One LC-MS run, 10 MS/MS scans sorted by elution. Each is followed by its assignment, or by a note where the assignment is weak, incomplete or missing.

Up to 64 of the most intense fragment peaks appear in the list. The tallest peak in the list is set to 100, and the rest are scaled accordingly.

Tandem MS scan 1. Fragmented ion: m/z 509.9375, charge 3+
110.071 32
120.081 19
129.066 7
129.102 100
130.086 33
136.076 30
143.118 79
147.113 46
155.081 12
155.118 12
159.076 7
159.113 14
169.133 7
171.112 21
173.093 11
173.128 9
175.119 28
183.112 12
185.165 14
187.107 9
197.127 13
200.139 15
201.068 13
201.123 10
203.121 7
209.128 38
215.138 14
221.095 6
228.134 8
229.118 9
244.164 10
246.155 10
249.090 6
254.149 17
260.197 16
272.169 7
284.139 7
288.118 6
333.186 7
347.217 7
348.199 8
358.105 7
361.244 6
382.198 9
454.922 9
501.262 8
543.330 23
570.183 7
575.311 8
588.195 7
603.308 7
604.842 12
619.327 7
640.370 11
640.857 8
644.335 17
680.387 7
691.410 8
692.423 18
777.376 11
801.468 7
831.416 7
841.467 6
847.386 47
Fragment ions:
147.113: y1 +K
260.197: y2 +L
543.330: y4 +PW
272.169: y4 2+
680.387: y5 +H
604.842: y10 2+
640.370: y11 2+ +A
249.090: b2 +M[Oxidation]T
129.102: y1-H2O
130.086: y1-NH3
221.095: a2
288.118: int(ASE)
110.071: imm(H)
Interpretation: M[Oxidation]TASEALKHPWLK
Estimated probability: 99%
Calculated monoisotopic mass: 1526.7915 Da | Bond coverage: 6 of 12 | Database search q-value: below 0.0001 | Precursor neutral mass: 1526.791 Da | Residues the ladder does not order: M1-T2, S4-K8, P10-W11

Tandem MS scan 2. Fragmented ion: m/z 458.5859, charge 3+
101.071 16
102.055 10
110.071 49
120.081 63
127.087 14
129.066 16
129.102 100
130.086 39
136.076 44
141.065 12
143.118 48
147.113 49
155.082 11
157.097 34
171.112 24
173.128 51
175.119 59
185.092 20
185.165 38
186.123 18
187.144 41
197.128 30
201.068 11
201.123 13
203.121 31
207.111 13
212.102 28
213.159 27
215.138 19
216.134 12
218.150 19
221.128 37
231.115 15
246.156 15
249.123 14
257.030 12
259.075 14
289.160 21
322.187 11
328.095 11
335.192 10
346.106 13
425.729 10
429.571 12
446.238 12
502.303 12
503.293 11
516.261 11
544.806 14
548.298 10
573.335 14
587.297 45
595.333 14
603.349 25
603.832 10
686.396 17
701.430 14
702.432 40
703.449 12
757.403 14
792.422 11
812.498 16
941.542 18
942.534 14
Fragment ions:
147.113: y1 +K
218.150: y2 +A
812.498: y7
941.542: y8 +E
544.806: y9 2+ +F
595.333: y10 2+ +T
429.571: y11 3+ +P
185.092: b2 +SP
129.102: y1-H2O
130.086: y1-NH3
201.123: y2-NH3
157.097: a2
102.055: imm(E)
120.081: imm(F)
Interpretation: SPTFELERPVAK
Estimated probability: 99%
Calculated monoisotopic mass: 1372.7351 Da | Bond coverage: 7 of 11 | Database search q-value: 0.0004 | Precursor neutral mass: 1372.736 Da | Residues the ladder does not order: L6-V10

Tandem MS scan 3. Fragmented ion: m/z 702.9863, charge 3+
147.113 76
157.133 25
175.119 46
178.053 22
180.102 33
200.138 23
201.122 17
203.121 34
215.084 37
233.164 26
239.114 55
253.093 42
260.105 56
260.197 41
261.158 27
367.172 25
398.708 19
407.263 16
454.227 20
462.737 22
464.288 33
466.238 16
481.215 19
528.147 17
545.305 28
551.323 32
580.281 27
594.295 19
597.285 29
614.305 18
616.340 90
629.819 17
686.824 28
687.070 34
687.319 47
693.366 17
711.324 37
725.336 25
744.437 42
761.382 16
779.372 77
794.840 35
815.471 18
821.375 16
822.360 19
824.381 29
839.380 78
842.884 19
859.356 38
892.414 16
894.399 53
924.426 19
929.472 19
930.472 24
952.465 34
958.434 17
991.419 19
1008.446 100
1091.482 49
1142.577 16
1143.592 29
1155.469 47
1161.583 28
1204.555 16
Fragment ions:
147.113: y1 +K
260.197: y2 +I
407.263: y3 +F
464.288: y4 +G
551.323: y5 +S
779.372: y6 +C[Nethylmaleimide]
894.399: y7 +D
1008.446: y8 +N
1155.469: y9 +M[Oxidation]
824.381: y13 2+
924.426: y15 2+ +VT
260.105: b3 +GAM
597.285: b6 +VTH
725.336: b7 +Q
839.380: b8 +N
952.465: b9 +I
991.419: y8-NH3
1091.482: y9-CH4SO
821.375: b8-H2O
822.360: b8-NH3
367.172: int(THQ)
466.238: int(VTHQ)
481.215: int(THQN)
Interpretation: GAMVTHQNIM[Oxidation]NDC[Nethylmaleimide]SGFIK
Estimated probability: 99%
Calculated monoisotopic mass: 2105.9333 Da | Bond coverage: 14 of 17 | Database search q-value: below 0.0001 | Precursor neutral mass: 2105.937 Da | Residues the ladder does not order: G1-M3, V4-T5

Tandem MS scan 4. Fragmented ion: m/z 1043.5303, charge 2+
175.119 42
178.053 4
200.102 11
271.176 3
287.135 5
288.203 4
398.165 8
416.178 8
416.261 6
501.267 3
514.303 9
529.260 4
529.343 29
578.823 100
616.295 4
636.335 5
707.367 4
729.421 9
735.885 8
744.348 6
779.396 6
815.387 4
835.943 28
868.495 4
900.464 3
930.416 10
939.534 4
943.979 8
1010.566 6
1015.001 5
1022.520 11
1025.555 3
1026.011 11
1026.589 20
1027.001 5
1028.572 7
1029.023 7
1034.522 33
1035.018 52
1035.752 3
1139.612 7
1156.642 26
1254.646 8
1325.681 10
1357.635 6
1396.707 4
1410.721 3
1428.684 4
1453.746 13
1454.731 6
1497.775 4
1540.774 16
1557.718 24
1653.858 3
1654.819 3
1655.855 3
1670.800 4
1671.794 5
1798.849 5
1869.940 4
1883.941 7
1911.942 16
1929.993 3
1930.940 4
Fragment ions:
175.119: y1 +R
288.203: y2 +I
416.261: y3 +Q
529.343: y4 +I
729.421: y6 +AE
1156.642: y10
578.823: y10 2+
636.335: y11 2+ +D
707.367: y13 2+ +AA
735.885: y14 2+ +G
779.396: y15 2+ +S
835.943: y16 2+ +L
900.464: y17 2+ +E
943.979: y18 2+ +S
200.102: b2 +AQ
287.135: b3 +S
416.178: b4 +E
529.260: b5 +L
616.295: b6 +S
744.348: b8 +GA
815.387: b9 +A
930.416: b10 +D
1357.635: b14
1428.684: b15 +A
1557.718: b16 +E
1670.800: b17 +I
1798.849: b18 +Q
1911.942: b19 +I
271.176: y2-NH3
868.495: y7-NH3
939.534: y8-NH3
1010.566: y9-NH3
1139.612: y10-NH3
1254.646: y11-NH3
1325.681: y12-NH3
1396.707: y13-NH3
1453.746: y14-NH3
1540.774: y15-NH3
1653.858: y16-NH3
1869.940: y18-NH3
398.165: b4-H2O
501.267: a5
1883.941: a19
1034.522: prec-H2O 2+
1035.018: prec-NH3 2+
1671.794: b17 M+1
Interpretation: AQSELSGAADEAARAEIQIR
Estimated probability: 99%
Calculated monoisotopic mass: 2085.0451 Da | Bond coverage: 15 of 19 | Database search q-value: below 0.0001 | Precursor neutral mass: 2085.046 Da | Residues the ladder does not order: A1-Q2, E11-R14

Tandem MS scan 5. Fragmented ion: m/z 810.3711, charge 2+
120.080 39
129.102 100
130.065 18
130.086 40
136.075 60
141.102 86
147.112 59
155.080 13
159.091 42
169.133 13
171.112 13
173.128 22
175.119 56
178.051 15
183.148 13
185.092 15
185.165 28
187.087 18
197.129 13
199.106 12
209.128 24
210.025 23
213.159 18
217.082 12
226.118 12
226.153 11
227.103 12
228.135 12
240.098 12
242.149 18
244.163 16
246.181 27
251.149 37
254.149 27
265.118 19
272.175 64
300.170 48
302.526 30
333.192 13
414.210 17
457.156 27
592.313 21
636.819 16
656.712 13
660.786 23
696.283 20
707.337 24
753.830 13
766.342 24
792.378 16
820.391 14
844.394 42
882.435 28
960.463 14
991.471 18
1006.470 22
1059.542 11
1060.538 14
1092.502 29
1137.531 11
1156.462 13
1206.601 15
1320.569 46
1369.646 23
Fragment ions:
147.112: y1 +K
246.181: y2 +V
592.313: y5 +QSM
707.337: y6 +D
844.394: y7 +H
991.471: y8 +F
1092.502: y9 +T
1320.569: y10 +C[Nethylmaleimide]
660.786: y10 2+
753.830: y11 2+ +W
300.170: b2 +LW
129.102: y1-H2O
130.086: y1-NH3
272.175: a2
120.080: imm(F)
159.091: imm(W)
Interpretation: LWC[Nethylmaleimide]TFHDQSMVK
Estimated probability: 99%
Calculated monoisotopic mass: 1618.7272 Da | Bond coverage: 9 of 11 | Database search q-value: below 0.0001 | Precursor neutral mass: 1618.728 Da | Residues the ladder does not order: Q8-M10

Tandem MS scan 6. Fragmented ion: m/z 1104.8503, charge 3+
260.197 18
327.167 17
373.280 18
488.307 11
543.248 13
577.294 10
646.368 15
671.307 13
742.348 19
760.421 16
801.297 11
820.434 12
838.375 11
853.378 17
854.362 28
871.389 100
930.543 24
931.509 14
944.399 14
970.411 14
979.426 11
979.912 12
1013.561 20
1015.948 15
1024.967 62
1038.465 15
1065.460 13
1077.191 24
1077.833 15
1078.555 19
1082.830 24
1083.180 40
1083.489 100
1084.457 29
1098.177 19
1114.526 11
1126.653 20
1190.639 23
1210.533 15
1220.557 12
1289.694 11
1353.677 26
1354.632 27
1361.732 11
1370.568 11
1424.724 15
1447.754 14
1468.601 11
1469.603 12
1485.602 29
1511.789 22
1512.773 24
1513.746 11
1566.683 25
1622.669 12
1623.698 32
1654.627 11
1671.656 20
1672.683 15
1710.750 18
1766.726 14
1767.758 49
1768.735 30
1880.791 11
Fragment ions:
260.197: y2 +LK
543.248: b4
671.307: b5 +Q
742.348: b6 +A
871.389: b7 +E
1083.489: b9 +PD
1370.568: b12 +GTE
853.378: b7-H2O
854.362: b7-NH3
1065.460: b9-H2O
Interpretation: QREEQAEPDGTEVADKAGYLM[Oxidation]GLNSAEM[Oxidation]LK
Estimated probability: 60%
Precursor neutral mass: 3311.529 Da

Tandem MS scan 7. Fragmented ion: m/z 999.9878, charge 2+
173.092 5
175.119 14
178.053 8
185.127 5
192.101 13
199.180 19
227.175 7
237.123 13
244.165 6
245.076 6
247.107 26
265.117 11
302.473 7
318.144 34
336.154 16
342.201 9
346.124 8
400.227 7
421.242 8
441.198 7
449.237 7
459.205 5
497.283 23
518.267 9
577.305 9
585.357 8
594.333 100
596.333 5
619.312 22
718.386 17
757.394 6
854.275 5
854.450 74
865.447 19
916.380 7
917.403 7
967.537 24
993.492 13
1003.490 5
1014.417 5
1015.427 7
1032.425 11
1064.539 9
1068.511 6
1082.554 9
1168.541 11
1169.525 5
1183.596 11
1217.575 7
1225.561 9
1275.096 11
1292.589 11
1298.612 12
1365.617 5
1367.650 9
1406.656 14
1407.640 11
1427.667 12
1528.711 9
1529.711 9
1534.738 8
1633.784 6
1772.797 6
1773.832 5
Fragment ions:
175.119: y1 +R
400.227: y3 +PQ
497.283: y4 +P
594.333: y5 +P
757.394: y6 +Y
854.450: y7 +P
967.537: y8 +L
1082.554: y9 +D
1183.596: y10 +T
1298.612: y11 +D
1427.667: y12 +E
1528.711: y13 +T
1772.797: y15 +DE
227.175: b2 +IL
342.201: b3 +D
917.403: b8
1032.425: b9 +D
577.305: y5-NH3
1064.539: y9-H2O
1014.417: b9-H2O
199.180: a2
245.076: int(DE)
346.124: int(DET)
459.205: int(LDET)
1015.427: b9-H2O M+1
1529.711: y13 M+1
Interpretation: ILDETEDTDLPYPPPQR
Estimated probability: 99%
Calculated monoisotopic mass: 1997.9582 Da | Bond coverage: 14 of 16 | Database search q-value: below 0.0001 | Precursor neutral mass: 1997.961 Da | Residues the ladder does not order: P15-Q16

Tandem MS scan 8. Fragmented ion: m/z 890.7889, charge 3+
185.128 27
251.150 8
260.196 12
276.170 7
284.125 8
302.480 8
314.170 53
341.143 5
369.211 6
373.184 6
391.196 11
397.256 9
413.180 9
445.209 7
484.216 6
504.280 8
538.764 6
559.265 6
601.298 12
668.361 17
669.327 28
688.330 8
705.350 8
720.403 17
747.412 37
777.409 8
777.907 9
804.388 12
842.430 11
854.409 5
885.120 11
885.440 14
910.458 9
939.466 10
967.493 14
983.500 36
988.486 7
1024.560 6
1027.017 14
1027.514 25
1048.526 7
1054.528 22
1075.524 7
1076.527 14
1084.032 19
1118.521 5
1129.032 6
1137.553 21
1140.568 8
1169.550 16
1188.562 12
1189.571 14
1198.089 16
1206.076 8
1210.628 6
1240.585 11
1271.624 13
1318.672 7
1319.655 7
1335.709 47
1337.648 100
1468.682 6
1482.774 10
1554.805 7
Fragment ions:
260.196: y2 +LK
397.256: y3 +H
720.403: y6 +PPE
1335.709: y11
668.361: y11 2+
1482.774: y12 +F
777.409: y13 2+ +A
983.500: y16 2+ +PWE
1027.017: y17 2+ +S
1084.032: y18 2+ +N
1140.568: y19 2+ +L
1198.089: y20 2+ +D
1271.624: y21 2+ +F
276.170: b2 +KF
391.196: b3 +D
504.280: b4 +L
705.350: b6 +NS
988.486: b8 +PW
559.265: b9 2+ +E
1188.562: b10 +A
1137.553: b19 2+
1206.076: b20 2+ +H
1318.672: y11-NH3
1075.524: y18-NH3 2+
1189.571: y20-NH3 2+
373.184: b3-H2O
601.298: b5-NH3
688.330: b6-NH3
1129.032: b19-NH3 2+
885.120: prec-NH3 3+
251.150: int(HL)
413.180: int(PWE)
445.209: int(EAFP)
484.216: int(PWEA)
777.907: y13 2+ M+1
1027.514: y17 2+ M+1
Interpretation: KFDLNSPWEAFPAYRQPPEHLK
Estimated probability: 99%
Calculated monoisotopic mass: 2669.3391 Da | Bond coverage: 13 of 21 | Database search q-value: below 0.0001 | Precursor neutral mass: 2669.345 Da | Residues the ladder does not order: P7-W8, P12-Q16, P17-E19, L21-K22

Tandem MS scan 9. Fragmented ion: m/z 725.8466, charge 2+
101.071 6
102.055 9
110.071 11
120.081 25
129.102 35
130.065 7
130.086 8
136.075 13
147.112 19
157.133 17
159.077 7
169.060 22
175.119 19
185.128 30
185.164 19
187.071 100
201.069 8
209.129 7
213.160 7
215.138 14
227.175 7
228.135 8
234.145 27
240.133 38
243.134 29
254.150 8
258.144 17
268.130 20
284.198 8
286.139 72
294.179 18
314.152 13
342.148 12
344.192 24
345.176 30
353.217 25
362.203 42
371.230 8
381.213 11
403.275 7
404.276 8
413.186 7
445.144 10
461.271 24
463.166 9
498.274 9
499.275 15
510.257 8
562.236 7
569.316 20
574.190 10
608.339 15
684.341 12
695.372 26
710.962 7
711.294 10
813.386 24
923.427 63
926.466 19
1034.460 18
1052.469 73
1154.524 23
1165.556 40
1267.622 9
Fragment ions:
147.112: y1 +K
234.145: y2 +S
362.203: y3 +Q
461.271: y4 +V
608.339: y5 +F
695.372: y6 +S
923.427: y7 +C[Nethylmaleimide]
1052.469: y8 +E
1165.556: y9 +I
187.071: b2 +EG
286.139: b3 +V
129.102: y1-H2O
130.086: y1-NH3
344.192: y3-H2O
345.176: y3-NH3
1034.460: y8-H2O
169.060: b2-H2O
268.130: b3-H2O
381.213: b4-H2O
510.257: b5-H2O
102.055: a1
159.077: a2
258.144: a3
185.164: int(VI-CO)
213.160: int(VI)
215.138: int(IE-CO)
228.135: int(VQ)
243.134: int(IE)
463.166: int(C[Nethylmaleimide]SF)
562.236: int(C[Nethylmaleimide]SFV)
101.071: imm(Q)
120.081: imm(F)
Interpretation: EGVIEC[Nethylmaleimide]SFVQSK
Estimated probability: 99%
Calculated monoisotopic mass: 1449.6810 Da | Bond coverage: 10 of 11 | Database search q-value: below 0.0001 | Precursor neutral mass: 1449.679 Da | Residues the ladder does not order: E1-G2

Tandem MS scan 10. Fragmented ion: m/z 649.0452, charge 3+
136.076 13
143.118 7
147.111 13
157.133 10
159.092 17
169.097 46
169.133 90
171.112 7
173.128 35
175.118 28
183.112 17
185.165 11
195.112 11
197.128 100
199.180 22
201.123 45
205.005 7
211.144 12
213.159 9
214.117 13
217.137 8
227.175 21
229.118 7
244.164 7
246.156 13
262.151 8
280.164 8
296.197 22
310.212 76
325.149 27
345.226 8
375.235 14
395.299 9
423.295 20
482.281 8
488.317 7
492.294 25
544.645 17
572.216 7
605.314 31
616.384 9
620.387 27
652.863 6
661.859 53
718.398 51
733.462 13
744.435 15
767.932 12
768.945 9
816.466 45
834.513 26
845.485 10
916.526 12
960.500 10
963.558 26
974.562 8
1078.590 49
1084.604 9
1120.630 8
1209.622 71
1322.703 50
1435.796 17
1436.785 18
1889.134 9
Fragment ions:
175.118: y1 +R
246.156: y2 +A
345.226: y3 +V
492.294: y4 +F
620.387: y5 +K
733.462: y6 +L
834.513: y7 +T
963.558: y8 +E
482.281: y8 2+
1078.590: y9 +D
1209.622: y10 +M
605.314: y10 2+
1322.703: y11 +L
661.859: y11 2+
1435.796: y12 +I
718.398: y12 2+
767.932: y13 2+ +V
816.466: y14 2+ +P
544.645: y14 3+
916.526: y16 2+ +SL
201.123: b2 +IS
652.863: y11-H2O 2+
183.112: b2-H2O
296.197: b3-H2O
1436.785: b13-NH3
173.128: a2
143.118: int(VA-CO)
169.133: int(PV-CO)
171.112: int(VA)
185.165: int(VI-CO)
197.128: int(PV)
199.180: int(IL-CO)
211.144: int(LP)
213.159: int(VI)
227.175: int(IL)
310.212: int(LPV)
375.235: int(KFV)
423.295: int(LPVI)
Interpretation: ISLPVILMDETLKFVAR
Estimated probability: 99%
Calculated monoisotopic mass: 1944.1118 Da | Bond coverage: 16 of 16 | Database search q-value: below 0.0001 | Precursor neutral mass: 1944.114 Da | Residues the ladder does not order: none

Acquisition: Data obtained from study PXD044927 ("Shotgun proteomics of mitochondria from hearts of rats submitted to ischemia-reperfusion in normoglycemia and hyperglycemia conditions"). The sample comes from Rattus norvegicus. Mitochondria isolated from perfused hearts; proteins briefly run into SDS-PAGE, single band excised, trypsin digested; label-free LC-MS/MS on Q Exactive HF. Recorded for this sample: material: cardiac mitochondria; treatment: ex vivo ischemia-reperfusion; medium: hyperglycemic Krebs-Henseleit buffer. Digestion enzyme: trypsin. Mass spectrometer: Q Exactive HF.